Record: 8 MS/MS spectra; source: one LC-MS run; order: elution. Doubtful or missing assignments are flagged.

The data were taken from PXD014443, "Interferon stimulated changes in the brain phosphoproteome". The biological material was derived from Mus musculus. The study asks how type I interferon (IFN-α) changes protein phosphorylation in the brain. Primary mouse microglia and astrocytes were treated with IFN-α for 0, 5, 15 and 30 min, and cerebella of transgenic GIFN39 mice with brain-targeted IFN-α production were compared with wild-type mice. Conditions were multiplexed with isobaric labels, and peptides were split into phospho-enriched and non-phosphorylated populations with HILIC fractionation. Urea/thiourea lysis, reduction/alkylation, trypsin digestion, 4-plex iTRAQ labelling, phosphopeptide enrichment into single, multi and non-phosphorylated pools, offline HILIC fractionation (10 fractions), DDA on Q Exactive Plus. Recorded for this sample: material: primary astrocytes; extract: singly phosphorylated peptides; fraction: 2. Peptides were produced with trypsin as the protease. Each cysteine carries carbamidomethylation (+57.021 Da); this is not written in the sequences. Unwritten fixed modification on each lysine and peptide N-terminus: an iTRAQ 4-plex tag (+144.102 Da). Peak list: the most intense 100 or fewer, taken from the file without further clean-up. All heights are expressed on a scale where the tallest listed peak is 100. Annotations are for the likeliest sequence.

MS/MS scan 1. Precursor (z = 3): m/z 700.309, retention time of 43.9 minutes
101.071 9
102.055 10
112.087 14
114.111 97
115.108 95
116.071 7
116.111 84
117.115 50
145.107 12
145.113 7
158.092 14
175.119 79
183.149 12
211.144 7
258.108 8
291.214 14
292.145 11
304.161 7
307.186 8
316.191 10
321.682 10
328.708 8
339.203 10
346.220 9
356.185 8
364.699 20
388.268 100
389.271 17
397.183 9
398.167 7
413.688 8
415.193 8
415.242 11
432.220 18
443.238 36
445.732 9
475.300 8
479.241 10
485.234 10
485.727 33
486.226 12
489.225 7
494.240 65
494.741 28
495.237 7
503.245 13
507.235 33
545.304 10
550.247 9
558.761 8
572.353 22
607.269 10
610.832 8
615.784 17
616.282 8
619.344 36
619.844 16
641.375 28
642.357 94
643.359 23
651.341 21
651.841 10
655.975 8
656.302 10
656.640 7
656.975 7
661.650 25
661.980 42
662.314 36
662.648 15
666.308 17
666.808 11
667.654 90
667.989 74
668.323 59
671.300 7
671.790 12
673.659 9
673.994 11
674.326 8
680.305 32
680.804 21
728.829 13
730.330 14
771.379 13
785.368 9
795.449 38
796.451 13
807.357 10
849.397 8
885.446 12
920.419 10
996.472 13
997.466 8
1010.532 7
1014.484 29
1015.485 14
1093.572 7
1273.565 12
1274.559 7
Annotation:
| m/z | ion |
|---|---|
| 175.119 | y1 |
| 304.161 | y2 |
| 432.220 | y3 |
| 545.304 | y4 |
| 642.357 | y5 |
| 321.682 | y5^2+ |
| 885.446 | y7 |
| 1014.484 | y8 |
| 1273.565 | y11 |
| 413.688 | b5^2+ |
| 158.092 | y1-17 |
| 415.193 | y3-17 |
| 996.472 | y8-18 |
| 807.357 | y14-98^2+ |
| 307.186 | b4-98^2+ |
| 364.699 | b5-98^2+ |
| 494.240 | b8-98^2+ |
| 558.761 | b9-98^2+ |
| 615.784 | b10-98^2+ |
| 680.305 | b11-98^2+ |
| 728.829 | b12-98^2+ |
| 785.368 | b13-98^2+ |
| 849.397 | b14-98^2+ |
| 667.654 | prec-98^3+ |
| 183.149 | internal PI-28 |
| 211.144 | internal PI |
| 258.108 | internal QE |
| 339.203 | internal PIQ |
| 101.071 | imm Q |
| 102.055 | imm E |
| 112.087 | imm R-17 |
| 114.111 | reporter |
| 115.108 | reporter |
| 116.111 | reporter |
| 117.115 | reporter |
| 494.741 | b8-98^2+ isotope |
| 616.282 | b10-98^2+ isotope |
| 643.359 | y5 isotope |
| 667.989 | prec-98^3+ isotope |
| 668.323 | prec-98^3+ 2nd isotope |
| 680.804 | b11-98^2+ isotope |
| 997.466 | y8-18 isotope |
| 1015.485 | y8 isotope |
| 1274.559 | y11 isotope |
Match: SRS(+79.97)RDSGDENEPIQER - 80%; alternatively S(+79.97)RSRDSGDENEPIQER - 10%
The doubt is over which residue is modified.

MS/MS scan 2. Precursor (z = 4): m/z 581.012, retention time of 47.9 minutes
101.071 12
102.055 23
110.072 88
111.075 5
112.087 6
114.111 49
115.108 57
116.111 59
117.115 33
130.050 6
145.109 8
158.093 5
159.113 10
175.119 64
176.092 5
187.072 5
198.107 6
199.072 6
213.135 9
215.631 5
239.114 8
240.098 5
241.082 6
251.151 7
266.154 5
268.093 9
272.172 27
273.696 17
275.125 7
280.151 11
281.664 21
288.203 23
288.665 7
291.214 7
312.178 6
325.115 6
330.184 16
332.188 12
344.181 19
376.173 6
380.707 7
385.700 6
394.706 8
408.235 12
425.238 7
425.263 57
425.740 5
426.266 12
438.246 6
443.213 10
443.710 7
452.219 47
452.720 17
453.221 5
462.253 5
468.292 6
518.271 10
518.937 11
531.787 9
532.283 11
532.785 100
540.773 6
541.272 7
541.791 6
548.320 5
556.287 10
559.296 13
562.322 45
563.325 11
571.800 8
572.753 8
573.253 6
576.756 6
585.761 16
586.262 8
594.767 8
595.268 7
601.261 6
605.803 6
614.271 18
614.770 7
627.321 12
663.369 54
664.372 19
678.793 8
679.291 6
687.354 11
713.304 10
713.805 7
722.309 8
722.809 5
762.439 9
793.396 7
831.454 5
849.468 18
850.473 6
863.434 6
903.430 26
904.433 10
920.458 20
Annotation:
| m/z | ion |
|---|---|
| 175.119 | y1 |
| 288.203 | y2 |
| 425.263 | y3 |
| 213.135 | y3^2+ |
| 562.322 | y4 |
| 281.664 | y4^2+ |
| 663.369 | y5 |
| 332.188 | y5^2+ |
| 762.439 | y6 |
| 849.468 | y7 |
| 425.238 | y7^2+ |
| 518.271 | y9^2+ |
| 215.631 | b2^2+ |
| 559.296 | b3 |
| 280.151 | b3^2+ |
| 687.354 | b4 |
| 344.181 | b4^2+ |
| 394.706 | b5^2+ |
| 903.430 | b6 |
| 452.219 | b6^2+ |
| 158.093 | y1-17 |
| 408.235 | y3-17 |
| 831.454 | y7-18 |
| 385.700 | b5-18^2+ |
| 443.213 | b6-18^2+ |
| 594.767 | b9-98^2+ |
| 576.756 | prec-17^4+ |
| 187.072 | internal GE |
| 239.114 | internal TH |
| 251.151 | internal HI |
| 275.125 | internal HH |
| 376.173 | internal THH |
| 101.071 | imm Q |
| 102.055 | imm E |
| 110.072 | imm H |
| 112.087 | imm R-17 |
| 145.109 | intact tag |
| 114.111 | reporter |
| 115.108 | reporter |
| 116.111 | reporter |
| 117.115 | reporter |
| 111.075 | imm H isotope |
| 425.740 | y7^2+ isotope |
| 426.266 | y3 isotope |
| 452.720 | b6^2+ isotope |
| 453.221 | b6^2+ 2nd isotope |
| 563.325 | y4 isotope |
| 595.268 | b9-98^2+ isotope |
| 664.372 | y5 isotope |
| 850.473 | y7 isotope |
| 904.433 | b6 isotope |
Match: REEQTDTS(+79.97)DGESVTHHIR - 85%; alternatively REEQTDT(+79.97)SDGESVTHHIR - 15%
The doubt is over which residue is modified.
Theoretical neutral mass: 2320.0203 Da; Organism: Mus musculus

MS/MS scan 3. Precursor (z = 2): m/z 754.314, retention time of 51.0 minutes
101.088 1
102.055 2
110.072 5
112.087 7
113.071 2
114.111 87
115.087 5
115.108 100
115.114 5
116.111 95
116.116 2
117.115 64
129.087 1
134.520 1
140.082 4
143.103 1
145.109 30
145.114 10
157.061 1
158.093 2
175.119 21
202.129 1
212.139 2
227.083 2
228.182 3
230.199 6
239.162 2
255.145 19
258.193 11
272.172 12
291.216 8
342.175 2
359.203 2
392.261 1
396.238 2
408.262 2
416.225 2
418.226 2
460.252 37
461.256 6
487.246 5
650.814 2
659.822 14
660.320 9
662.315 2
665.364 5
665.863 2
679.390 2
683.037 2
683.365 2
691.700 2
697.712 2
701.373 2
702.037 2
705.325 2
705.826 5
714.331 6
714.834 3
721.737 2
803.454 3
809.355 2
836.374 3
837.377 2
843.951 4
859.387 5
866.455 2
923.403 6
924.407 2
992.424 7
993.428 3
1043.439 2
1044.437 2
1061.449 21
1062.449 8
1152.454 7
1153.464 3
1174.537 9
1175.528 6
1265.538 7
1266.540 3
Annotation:
| m/z | ion |
|---|---|
| 175.119 | y1 |
| 272.172 | y2 |
| 359.203 | y3 |
| 460.252 | y4 |
| 662.315 | y6 |
| 836.374 | y8 |
| 923.403 | y9 |
| 258.193 | b1 |
| 418.226 | b2 |
| 158.093 | y1-17 |
| 255.145 | y2-17 |
| 342.175 | y3-17 |
| 992.424 | y10-98 |
| 1152.454 | y11-98 |
| 487.246 | b3-98 |
| 230.199 | a1 |
| 705.325 | prec-98^2+ |
| 112.087 | imm R-17 |
| 145.109 | intact tag |
| 114.111 | reporter |
| 115.108 | reporter |
| 115.114 | reporter |
| 116.111 | reporter |
| 116.116 | reporter |
| 117.115 | reporter |
| 461.256 | y4 isotope |
| 837.377 | y8 isotope |
| 924.407 | y9 isotope |
| 993.428 | y10-98 isotope |
| 1153.464 | y11-98 isotope |
Match: LCS(+79.97)SSSSDTSPR - 98%
Theoretical neutral mass: 1506.6143 Da; Organism: Mus musculus

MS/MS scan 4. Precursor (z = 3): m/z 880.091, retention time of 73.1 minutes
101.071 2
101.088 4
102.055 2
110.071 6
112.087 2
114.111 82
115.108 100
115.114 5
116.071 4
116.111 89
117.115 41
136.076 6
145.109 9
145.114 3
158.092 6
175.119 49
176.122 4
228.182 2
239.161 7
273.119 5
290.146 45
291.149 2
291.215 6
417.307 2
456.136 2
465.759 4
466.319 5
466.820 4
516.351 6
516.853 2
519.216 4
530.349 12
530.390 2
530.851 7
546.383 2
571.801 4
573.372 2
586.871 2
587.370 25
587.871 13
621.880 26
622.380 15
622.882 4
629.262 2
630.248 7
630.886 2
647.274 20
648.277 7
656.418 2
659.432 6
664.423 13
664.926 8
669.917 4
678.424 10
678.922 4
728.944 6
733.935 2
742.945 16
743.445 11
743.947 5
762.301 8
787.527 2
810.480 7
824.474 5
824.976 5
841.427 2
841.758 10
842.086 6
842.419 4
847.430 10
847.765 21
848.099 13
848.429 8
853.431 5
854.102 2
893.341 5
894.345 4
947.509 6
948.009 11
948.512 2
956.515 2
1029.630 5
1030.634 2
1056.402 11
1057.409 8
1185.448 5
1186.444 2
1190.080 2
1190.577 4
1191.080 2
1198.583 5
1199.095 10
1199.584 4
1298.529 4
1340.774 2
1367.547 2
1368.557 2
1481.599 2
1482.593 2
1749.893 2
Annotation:
| m/z | ion |
|---|---|
| 175.119 | y1 |
| 290.146 | y2 |
| 519.216 | y4 |
| 647.274 | y5 |
| 762.301 | y6 |
| 893.341 | y7 |
| 1056.402 | y8 |
| 1185.448 | y9 |
| 1298.529 | y10 |
| 417.307 | b1 |
| 530.390 | b2 |
| 659.432 | b3 |
| 466.319 | b4^2+ |
| 530.349 | b5^2+ |
| 587.370 | b6^2+ |
| 158.092 | y1-17 |
| 273.119 | y2-17 |
| 629.262 | y5-18 |
| 630.248 | y5-17 |
| 1367.547 | y11-98 |
| 1481.599 | y12-98 |
| 621.880 | b7-98^2+ |
| 678.424 | b8-98^2+ |
| 742.945 | b9-98^2+ |
| 824.474 | b10-98^2+ |
| 947.509 | b12-98^2+ |
| 847.430 | prec-98^3+ |
| 101.071 | imm Q |
| 102.055 | imm E |
| 112.087 | imm R-17 |
| 136.076 | imm Y |
| 145.109 | intact tag |
| 114.111 | reporter |
| 115.108 | reporter |
| 115.114 | reporter |
| 116.111 | reporter |
| 117.115 | reporter |
| 176.122 | y1 isotope |
| 291.149 | y2 isotope |
| 466.820 | b4^2+ isotope |
| 530.851 | b5^2+ isotope |
| 587.871 | b6^2+ isotope |
| 622.380 | b7-98^2+ isotope |
| 622.882 | b7-98^2+ 2nd isotope |
| 648.277 | y5 isotope |
| 678.922 | b8-98^2+ isotope |
| 743.445 | b9-98^2+ isotope |
| 743.947 | b9-98^2+ 2nd isotope |
| 824.976 | b10-98^2+ isotope |
| 847.765 | prec-98^3+ isotope |
| 848.099 | prec-98^3+ 2nd isotope |
| 848.429 | prec-98^3+ 3rd isotope |
| 894.345 | y7 isotope |
| 948.009 | b12-98^2+ isotope |
| 948.512 | b12-98^2+ 2nd isotope |
| 1057.409 | y8 isotope |
| 1186.444 | y9 isotope |
| 1368.557 | y11-98 isotope |
| 1482.593 | y12-98 isotope |
Match: KLEKQNS(+79.97)LEYMDQNDDR - 99%
Theoretical neutral mass: 2637.2471 Da; Organism: Mus musculus

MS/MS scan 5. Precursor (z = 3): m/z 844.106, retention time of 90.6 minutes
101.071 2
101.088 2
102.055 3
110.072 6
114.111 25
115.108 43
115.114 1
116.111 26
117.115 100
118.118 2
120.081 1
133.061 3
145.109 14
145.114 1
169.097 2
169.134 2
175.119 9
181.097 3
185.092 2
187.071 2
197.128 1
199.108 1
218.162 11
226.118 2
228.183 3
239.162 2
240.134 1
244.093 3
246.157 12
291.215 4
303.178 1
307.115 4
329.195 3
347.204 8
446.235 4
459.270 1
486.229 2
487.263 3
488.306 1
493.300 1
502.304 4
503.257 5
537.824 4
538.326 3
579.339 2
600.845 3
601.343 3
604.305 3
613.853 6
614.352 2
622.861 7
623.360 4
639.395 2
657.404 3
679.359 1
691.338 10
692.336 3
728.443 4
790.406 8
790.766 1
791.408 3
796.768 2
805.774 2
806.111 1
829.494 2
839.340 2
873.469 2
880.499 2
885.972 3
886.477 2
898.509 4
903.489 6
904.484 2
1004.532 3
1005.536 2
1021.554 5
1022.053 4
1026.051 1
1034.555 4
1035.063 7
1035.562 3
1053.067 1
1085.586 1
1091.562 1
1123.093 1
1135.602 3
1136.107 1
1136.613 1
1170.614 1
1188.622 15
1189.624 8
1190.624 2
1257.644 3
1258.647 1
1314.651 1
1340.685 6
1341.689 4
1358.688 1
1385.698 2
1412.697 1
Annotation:
| m/z | ion |
|---|---|
| 175.119 | y1 |
| 446.235 | y4 |
| 503.257 | y5 |
| 604.305 | y6 |
| 691.338 | y7 |
| 790.406 | y8 |
| 903.489 | y9 |
| 1004.532 | y10 |
| 1091.562 | y11 |
| 1188.622 | y12 |
| 246.157 | b1 |
| 347.204 | b2 |
| 502.304 | b7^2+ |
| 537.824 | b8^2+ |
| 486.229 | y5-17 |
| 1170.614 | y12-18 |
| 1257.644 | y13-98 |
| 1358.688 | y14-98 |
| 329.195 | b2-18 |
| 493.300 | b7-18^2+ |
| 579.339 | b9-18^2+ |
| 622.861 | b10-98^2+ |
| 218.162 | a1 |
| 181.097 | internal TP-18 |
| 185.092 | internal PS |
| 199.108 | internal TP |
| 657.404 | internal PTVSK |
| 728.443 | internal PTVSKA |
| 145.109 | intact tag |
| 114.111 | reporter |
| 115.108 | reporter |
| 115.114 | reporter |
| 116.111 | reporter |
| 117.115 | reporter |
| 118.118 | reporter isotope |
| 538.326 | b8^2+ isotope |
| 623.360 | b10-98^2+ isotope |
| 692.336 | y7 isotope |
| 791.408 | y8 isotope |
| 1005.536 | y10 isotope |
| 1189.624 | y12 isotope |
| 1190.624 | y12 2nd isotope |
| 1258.647 | y13-98 isotope |
Match: TTPTVSKATS(+79.97)PSTLVSTGPSSR - 70%; alternatively TTPTVSKAT(+79.97)SPSTLVSTGPSSR - 25%; alternatively TTPT(+79.97)VSKATSPSTLVSTGPSSR - 5%
The doubt is over which residue is modified.
Organism: Mus musculus

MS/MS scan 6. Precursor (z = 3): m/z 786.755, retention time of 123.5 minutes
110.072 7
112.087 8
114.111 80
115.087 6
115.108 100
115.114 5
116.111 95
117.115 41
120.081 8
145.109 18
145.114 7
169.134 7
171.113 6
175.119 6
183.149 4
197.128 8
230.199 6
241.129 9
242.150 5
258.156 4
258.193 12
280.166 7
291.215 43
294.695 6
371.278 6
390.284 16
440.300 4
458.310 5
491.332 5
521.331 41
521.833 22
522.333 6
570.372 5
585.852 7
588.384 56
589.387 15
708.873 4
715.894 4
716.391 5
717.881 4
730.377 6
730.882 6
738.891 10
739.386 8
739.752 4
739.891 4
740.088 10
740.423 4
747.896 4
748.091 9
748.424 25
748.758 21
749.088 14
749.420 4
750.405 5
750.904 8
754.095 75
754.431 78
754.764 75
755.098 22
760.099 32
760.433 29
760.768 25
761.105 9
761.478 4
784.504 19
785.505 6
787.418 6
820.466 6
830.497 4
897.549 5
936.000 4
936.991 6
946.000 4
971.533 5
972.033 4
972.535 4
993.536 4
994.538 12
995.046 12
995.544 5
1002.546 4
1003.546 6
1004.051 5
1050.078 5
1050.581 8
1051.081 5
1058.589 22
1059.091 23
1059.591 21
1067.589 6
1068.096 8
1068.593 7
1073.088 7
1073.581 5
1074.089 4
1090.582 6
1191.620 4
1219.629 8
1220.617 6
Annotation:
| m/z | ion |
|---|---|
| 291.215 | y1 |
| 390.284 | y2 |
| 491.332 | y3 |
| 588.384 | y4 |
| 294.695 | y4^2+ |
| 784.504 | y6 |
| 521.331 | y8^2+ |
| 585.852 | y9^2+ |
| 715.894 | y11^2+ |
| 258.193 | b1 |
| 371.278 | b2 |
| 458.310 | b3 |
| 761.478 | b5 |
| 570.372 | y4-18 |
| 750.405 | y12-98^2+ |
| 440.300 | b3-18 |
| 830.497 | b6-98 |
| 1090.582 | b8-98 |
| 1219.629 | b9-98 |
| 738.891 | b11-98^2+ |
| 936.000 | b15-98^2+ |
| 230.199 | a1 |
| 754.095 | prec-98^3+ |
| 169.134 | internal PV-28 |
| 197.128 | internal PV |
| 258.156 | internal TR |
| 112.087 | imm R-17 |
| 120.081 | imm F |
| 145.109 | intact tag |
| 114.111 | reporter |
| 115.108 | reporter |
| 115.114 | reporter |
| 116.111 | reporter |
| 117.115 | reporter |
| 521.833 | y8^2+ isotope |
| 522.333 | y8^2+ 2nd isotope |
| 589.387 | y4 isotope |
| 716.391 | y11^2+ isotope |
| 750.904 | y12-98^2+ isotope |
| 754.431 | prec-98^3+ isotope |
| 754.764 | prec-98^3+ 2nd isotope |
| 755.098 | prec-98^3+ 3rd isotope |
| 785.505 | y6 isotope |
Match: LLSFRS(+79.97)MEETRPVPTVK - 98%
Theoretical neutral mass: 2357.2422 Da; Organism: Mus musculus

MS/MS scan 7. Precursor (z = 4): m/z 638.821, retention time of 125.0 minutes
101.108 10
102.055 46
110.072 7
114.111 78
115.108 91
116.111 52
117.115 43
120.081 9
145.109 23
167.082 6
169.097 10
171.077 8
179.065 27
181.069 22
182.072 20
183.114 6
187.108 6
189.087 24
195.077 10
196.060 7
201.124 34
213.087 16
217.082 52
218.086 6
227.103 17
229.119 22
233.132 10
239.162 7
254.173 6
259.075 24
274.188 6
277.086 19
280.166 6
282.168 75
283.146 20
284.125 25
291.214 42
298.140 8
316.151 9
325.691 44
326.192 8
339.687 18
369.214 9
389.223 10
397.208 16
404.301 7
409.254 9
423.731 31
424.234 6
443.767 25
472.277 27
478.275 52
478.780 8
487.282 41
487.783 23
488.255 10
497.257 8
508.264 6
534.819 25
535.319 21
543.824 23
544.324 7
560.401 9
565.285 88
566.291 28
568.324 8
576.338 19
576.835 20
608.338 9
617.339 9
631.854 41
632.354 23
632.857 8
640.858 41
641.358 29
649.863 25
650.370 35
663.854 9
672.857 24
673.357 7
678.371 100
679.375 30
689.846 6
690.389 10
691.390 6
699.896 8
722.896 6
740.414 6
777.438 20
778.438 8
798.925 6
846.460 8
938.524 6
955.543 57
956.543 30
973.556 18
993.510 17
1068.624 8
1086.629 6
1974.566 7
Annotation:
| m/z | ion |
|---|---|
| 291.214 | y1 |
| 404.301 | y2 |
| 560.401 | y3 |
| 409.254 | y5^2+ |
| 282.168 | b1 |
| 508.264 | b3 |
| 565.285 | b4 |
| 283.146 | b4^2+ |
| 678.371 | b5 |
| 339.687 | b5^2+ |
| 777.438 | b6 |
| 389.223 | b6^2+ |
| 993.510 | b8 |
| 497.257 | b8^2+ |
| 274.188 | y1-17 |
| 443.767 | y6-98^2+ |
| 973.556 | y7-98 |
| 487.282 | y7-98^2+ |
| 1086.629 | y8-98 |
| 543.824 | y8-98^2+ |
| 617.339 | y9-98^2+ |
| 846.460 | b7-18 |
| 423.731 | b7-18^2+ |
| 488.255 | b8-18^2+ |
| 254.173 | a1 |
| 650.370 | a5 |
| 284.125 | internal PEG |
| 298.140 | internal VSE-18 |
| 316.151 | internal VSE |
| 397.208 | internal PEGI |
| 102.055 | imm E |
| 110.072 | imm H |
| 145.109 | intact tag |
| 114.111 | reporter |
| 115.108 | reporter |
| 116.111 | reporter |
| 117.115 | reporter |
| 424.234 | b7-18^2+ isotope |
| 487.783 | y7-98^2+ isotope |
| 544.324 | y8-98^2+ isotope |
| 566.291 | b4 isotope |
| 679.375 | b5 isotope |
| 778.438 | b6 isotope |
Match: HPEGIVSEVEM(+15.99)LSS(+79.97)QERIK - 95%
Theoretical neutral mass: 2551.2597 Da; Organism: Mus musculus

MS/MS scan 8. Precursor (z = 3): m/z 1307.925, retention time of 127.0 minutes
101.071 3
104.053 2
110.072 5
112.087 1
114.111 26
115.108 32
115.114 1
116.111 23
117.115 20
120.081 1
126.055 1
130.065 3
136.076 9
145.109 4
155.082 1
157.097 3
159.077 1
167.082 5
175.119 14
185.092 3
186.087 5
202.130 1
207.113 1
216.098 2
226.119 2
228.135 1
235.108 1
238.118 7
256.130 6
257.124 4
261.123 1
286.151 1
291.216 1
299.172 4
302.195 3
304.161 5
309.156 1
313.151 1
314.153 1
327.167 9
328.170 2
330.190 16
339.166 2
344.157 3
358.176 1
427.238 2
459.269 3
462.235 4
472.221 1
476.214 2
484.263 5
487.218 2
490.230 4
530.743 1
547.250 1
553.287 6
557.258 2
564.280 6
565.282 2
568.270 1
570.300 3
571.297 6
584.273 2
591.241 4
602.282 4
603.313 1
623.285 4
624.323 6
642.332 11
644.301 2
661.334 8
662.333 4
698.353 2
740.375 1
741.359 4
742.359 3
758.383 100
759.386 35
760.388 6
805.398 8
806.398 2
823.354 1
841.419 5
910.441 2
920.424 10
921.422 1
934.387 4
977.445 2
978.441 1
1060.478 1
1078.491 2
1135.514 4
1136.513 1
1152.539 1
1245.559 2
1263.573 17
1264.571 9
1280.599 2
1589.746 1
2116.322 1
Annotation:
| m/z | ion |
|---|---|
| 175.119 | y1 |
| 304.161 | y2 |
| 564.280 | y4 |
| 661.334 | y5 |
| 758.383 | y6 |
| 202.130 | b1 |
| 330.190 | b2 |
| 427.238 | b3 |
| 484.263 | b4 |
| 571.297 | b5 |
| 642.332 | b6 |
| 805.398 | b7 |
| 920.424 | b8 |
| 977.445 | b9 |
| 1078.491 | b10 |
| 1135.514 | b11 |
| 1263.573 | b12 |
| 1589.746 | b16 |
| 286.151 | y2-18 |
| 547.250 | y4-17 |
| 644.301 | y5-17 |
| 740.375 | y6-18 |
| 741.359 | y6-17 |
| 841.419 | y7-98 |
| 553.287 | b5-18 |
| 624.323 | b6-18 |
| 1060.478 | b10-18 |
| 1245.559 | b12-18 |
| 302.195 | a2 |
| 155.082 | internal PG |
| 157.097 | internal PS-28 |
| 159.077 | internal SA |
| 167.082 | internal PS-18 |
| 185.092 | internal PS |
| 186.087 | internal GQ |
| 207.113 | internal AY-28 |
| 216.098 | internal SQ |
| 226.119 | internal QP |
| 228.135 | internal GAV |
| 235.108 | internal AY |
| 238.118 | internal PSA-18 |
| 256.130 | internal PSA |
| 257.124 | internal QGA |
| 261.123 | internal PY |
| 299.172 | internal GAVA |
| 313.151 | internal QPS |
| 327.167 | internal PSAA |
| 344.157 | internal GTGQ |
| 358.176 | internal PPY |
| 476.214 | internal PGSAY |
| 487.218 | internal PPYE |
| 490.230 | internal PSAAY |
| 584.273 | internal PPPYE |
| 591.241 | internal PGSAYD |
| 603.313 | internal PSAAYL |
| 101.071 | imm Q |
| 104.053 | imm M |
| 112.087 | imm R-17 |
| 136.076 | imm Y |
| 145.109 | intact tag |
| 114.111 | reporter |
| 115.108 | reporter |
| 115.114 | reporter |
| 116.111 | reporter |
| 117.115 | reporter |
| 328.170 | internal PSAA isotope |
| 565.282 | y4 isotope |
| 662.333 | y5 isotope |
| 742.359 | y6-17 isotope |
| 759.386 | y6 isotope |
| 760.388 | y6 2nd isotope |
| 806.398 | b7 isotope |
| 921.422 | b8 isotope |
| 978.441 | b9 isotope |
| 1136.513 | b11 isotope |
| 1264.571 | b12 isotope |
Match: GQPGSAYDGTGQPSAAYLSMSQGAVANANST(+79.97)PPPYER - 85%; alternatively another sequence or form - 15%
Theoretical neutral mass: 3920.7435 Da; Organism: Mus musculus